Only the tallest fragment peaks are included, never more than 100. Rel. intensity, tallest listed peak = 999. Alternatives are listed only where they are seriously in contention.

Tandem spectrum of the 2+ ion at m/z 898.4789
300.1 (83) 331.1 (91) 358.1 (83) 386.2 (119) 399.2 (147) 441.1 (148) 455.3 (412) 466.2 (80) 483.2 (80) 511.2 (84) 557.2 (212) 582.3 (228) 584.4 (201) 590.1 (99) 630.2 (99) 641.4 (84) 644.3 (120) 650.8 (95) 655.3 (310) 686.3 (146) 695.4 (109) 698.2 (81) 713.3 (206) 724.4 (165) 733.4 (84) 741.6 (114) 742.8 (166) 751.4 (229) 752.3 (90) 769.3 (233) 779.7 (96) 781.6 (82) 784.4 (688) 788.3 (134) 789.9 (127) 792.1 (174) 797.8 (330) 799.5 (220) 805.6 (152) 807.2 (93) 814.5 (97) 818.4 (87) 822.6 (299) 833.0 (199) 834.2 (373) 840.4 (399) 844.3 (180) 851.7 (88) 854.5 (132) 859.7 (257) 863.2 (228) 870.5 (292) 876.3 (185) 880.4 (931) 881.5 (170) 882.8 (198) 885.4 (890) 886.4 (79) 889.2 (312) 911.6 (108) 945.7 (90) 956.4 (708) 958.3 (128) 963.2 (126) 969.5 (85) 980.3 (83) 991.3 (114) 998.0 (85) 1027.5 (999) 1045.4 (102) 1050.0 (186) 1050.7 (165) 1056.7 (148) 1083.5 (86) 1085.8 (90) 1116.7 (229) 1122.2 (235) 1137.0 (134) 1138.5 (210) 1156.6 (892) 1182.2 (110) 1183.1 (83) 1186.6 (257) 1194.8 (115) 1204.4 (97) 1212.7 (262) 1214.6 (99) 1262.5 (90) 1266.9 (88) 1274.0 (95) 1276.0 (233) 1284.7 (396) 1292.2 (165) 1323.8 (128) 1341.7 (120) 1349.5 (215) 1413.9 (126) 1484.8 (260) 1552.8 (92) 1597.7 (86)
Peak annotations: y(3) +NPK at 358.1, y(4) +P at 455.3, y(5) +E at 584.4, y(6) +E at 713.3, y(7) +A at 784.4, y(8) +T at 885.4, y(9) +A at 956.4, y(10) +A at 1027.5, y(11) +E at 1156.6, y(12) +K at 1284.7, y(14) +AE at 1484.8, y(14)++ at 742.8, y(15) +I at 1597.7, y(15)++ at 799.5, b(7) at 769.3, b(8) +A at 840.4, b(9) +A at 911.6, b(11) +TA at 1083.5, b(12) +E at 1212.7, b(13) +E at 1341.7, b(15) +PN at 1552.8, y(11)-H2O at 1138.5, b(7)-H2O at 751.4, b(13)-H2O at 1323.8, parent-H2O++ at 889.2, b(7)-H2O M+1 at 752.3, y(8) M+1 at 886.4
Best hit: VVIAEKEAATAEEPNPK [0.99]
Chemical formula: C78H130N20O28 | Mass error: +3.8 ppm | Bond coverage: 13 of 16 | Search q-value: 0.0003 | Protein: Nucleosome assembly protein 1 like 4 (NAP1L4, A0A8C0QBM9) | Protein positions: 141-157 | Measured neutral mass: 1794.943 Da | Order taken from the database: A4-E5, P16-K17

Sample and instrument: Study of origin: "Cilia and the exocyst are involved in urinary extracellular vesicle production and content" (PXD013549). Species of origin: Canis lupus familiaris. Sample details: strain: MDCK; material: extracellular vesicles from conditioned medium; medium: MEM with 5% exosome-depleted FBS; extract: ultracentrifugation pellet, tryptic digest. Digestion enzyme: trypsin. Acquisition instrument: LTQ Orbitrap Elite. Fragments were measured at unit resolution, so match them within 0.5 m/z.